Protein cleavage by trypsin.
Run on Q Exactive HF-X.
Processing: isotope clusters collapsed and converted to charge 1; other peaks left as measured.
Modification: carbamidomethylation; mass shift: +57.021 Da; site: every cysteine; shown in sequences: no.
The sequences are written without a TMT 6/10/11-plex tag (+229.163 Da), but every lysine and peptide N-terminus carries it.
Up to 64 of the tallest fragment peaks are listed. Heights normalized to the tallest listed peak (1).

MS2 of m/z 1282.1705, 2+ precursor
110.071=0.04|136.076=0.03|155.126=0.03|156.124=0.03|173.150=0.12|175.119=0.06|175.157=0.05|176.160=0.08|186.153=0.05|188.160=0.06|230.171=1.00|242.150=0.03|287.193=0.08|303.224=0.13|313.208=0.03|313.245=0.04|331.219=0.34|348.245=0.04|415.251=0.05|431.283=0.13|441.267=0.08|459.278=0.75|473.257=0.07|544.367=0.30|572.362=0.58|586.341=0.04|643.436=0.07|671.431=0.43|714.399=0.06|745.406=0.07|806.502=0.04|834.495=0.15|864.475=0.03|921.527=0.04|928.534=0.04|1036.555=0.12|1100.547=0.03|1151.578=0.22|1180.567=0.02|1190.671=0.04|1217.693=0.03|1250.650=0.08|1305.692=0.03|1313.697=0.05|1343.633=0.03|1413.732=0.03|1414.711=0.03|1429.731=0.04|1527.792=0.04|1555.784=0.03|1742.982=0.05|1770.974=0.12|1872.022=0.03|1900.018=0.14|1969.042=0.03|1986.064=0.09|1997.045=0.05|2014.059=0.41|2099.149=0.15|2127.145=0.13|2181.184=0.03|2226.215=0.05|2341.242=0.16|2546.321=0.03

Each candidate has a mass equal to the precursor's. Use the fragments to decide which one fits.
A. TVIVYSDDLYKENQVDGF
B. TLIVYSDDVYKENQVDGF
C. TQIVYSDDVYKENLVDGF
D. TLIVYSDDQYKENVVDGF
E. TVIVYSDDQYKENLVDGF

Best fit: C

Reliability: almost certain
Peak annotations: {"imm(Y)": 136.076, "tag ion": 230.171, "internal QI": 242.150, "a1": 303.224, "b1": 331.219, "a2": 431.283, "b2-H2O": 441.267, "b2": 459.278, "a3": 544.367, "b3": 572.362, "a4": 643.436, "b4": 671.431, "a5": 806.502, "b5": 834.495, "b6": 921.527, "b7": 1036.555, "b8": 1151.578, "b9": 1250.650, "y9": 1313.697, "y11": 1527.792, "a11": 1742.982, "b11": 1770.974, "a12": 1872.022, "b12": 1900.018, "a13": 1986.064, "b13-NH3": 1997.045, "b13": 2014.059, "a14": 2099.149, "b14": 2127.145, "b15": 2226.215, "b16": 2341.242}